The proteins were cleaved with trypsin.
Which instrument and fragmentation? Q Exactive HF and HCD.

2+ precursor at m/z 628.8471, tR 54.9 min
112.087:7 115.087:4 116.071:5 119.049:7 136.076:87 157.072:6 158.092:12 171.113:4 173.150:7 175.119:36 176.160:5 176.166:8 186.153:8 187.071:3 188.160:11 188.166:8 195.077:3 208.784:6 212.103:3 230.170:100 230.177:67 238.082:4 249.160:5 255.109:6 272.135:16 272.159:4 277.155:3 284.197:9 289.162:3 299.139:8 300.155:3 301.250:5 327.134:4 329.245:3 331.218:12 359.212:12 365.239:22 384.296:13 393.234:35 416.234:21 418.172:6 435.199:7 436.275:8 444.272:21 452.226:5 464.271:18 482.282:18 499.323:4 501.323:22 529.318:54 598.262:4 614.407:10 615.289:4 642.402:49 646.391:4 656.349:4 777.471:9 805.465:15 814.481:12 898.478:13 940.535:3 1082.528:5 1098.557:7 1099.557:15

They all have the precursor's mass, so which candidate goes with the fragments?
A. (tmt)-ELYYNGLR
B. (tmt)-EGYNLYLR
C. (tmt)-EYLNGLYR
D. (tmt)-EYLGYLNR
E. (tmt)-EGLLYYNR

Choice E ((tmt)-EGLLYYNR).

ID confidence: 0.99
Ions assigned: 112.09 -> R-NH3 immonium | 136.08 -> Y immonium | 158.09 -> y1-NH3 | 171.11 -> int GL | 175.12 -> y1 | 230.17 -> whole tag | 249.16 -> int LY-CO | 272.14 -> y2-NH3 | 277.16 -> int LY | 284.20 -> int GLL | 289.16 -> y2 | 299.14 -> int YY-CO | 327.13 -> int YY | 331.22 -> a1 | 359.21 -> b1 | 416.23 -> b2 | 435.20 -> y3-NH3 | 452.23 -> y3 | 501.32 -> a3 | 529.32 -> b3 | 598.26 -> y4-NH3 | 614.41 -> a4 | 615.29 -> y4 | 642.40 -> b4 | 777.47 -> a5 | 805.47 -> b5 | 898.48 -> y7